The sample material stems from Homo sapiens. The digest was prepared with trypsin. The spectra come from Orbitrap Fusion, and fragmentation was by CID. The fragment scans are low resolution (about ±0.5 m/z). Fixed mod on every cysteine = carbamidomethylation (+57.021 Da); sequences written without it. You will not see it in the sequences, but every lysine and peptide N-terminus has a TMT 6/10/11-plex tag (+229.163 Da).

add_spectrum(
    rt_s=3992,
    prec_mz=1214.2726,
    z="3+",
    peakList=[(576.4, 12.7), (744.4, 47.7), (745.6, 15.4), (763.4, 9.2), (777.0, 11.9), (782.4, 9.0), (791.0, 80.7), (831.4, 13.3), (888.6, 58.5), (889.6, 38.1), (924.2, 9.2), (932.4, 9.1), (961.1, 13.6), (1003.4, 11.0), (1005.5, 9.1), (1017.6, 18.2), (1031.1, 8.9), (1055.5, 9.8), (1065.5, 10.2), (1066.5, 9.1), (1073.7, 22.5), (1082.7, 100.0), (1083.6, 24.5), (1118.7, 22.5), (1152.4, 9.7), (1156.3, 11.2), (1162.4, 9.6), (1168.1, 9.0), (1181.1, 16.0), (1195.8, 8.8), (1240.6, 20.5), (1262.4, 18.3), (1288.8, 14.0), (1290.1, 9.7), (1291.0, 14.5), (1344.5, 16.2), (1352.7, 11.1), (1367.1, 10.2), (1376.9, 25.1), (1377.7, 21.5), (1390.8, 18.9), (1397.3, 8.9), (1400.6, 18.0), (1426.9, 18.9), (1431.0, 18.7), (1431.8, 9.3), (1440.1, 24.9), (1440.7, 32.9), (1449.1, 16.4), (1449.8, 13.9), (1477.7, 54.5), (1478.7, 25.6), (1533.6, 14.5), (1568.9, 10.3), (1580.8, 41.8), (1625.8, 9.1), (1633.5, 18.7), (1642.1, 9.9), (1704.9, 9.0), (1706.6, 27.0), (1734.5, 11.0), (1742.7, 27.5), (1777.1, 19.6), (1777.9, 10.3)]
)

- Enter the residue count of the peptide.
  30 residues in total.

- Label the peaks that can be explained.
  576.4 y3+
744.4 y5+
745.6 y5+ M+1
763.4 b5+
791.0 b11++
831.4 y6+
888.6 y7+
961.1 b15++
1003.4 y26+++
1017.6 y8+
1031.1 y19++
1065.5 b8+
1073.7 b17-H2O++
1082.7 b17++
1118.7 y9+
1152.4 b9+
1262.4 b21++
1288.8 y22++
1352.7 y23++
1376.9 y12+
1377.7 y12+ M+1
1440.1 y25++
1440.7 b25-H2O++ or b25-NH3++
1449.1 b25++
1477.7 y13+
1478.7 y13+ M+1
1533.6 b27++
1568.9 b28++
1580.8 b11+
1642.1 y29++
1777.1 b13+

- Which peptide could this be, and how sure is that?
  1) ESSTESSQSAKPVSGQDTSGNTEGSPAAEK (99%)

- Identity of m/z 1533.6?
  Identity of m/z 1533.6: b27++ - the first 27 residues (ESSTESSQSAKPVSGQDTSGNTEGSPA), charge 2+.

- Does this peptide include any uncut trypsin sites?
  No missed sites.

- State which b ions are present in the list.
  b5, b8, b9, b11, b13, b15, b17, b21, b25, b27 and b28.

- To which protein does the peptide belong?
  Chloride channel CLIC-like protein 1 (CLCC1, Q96S66), residues 485 to 514.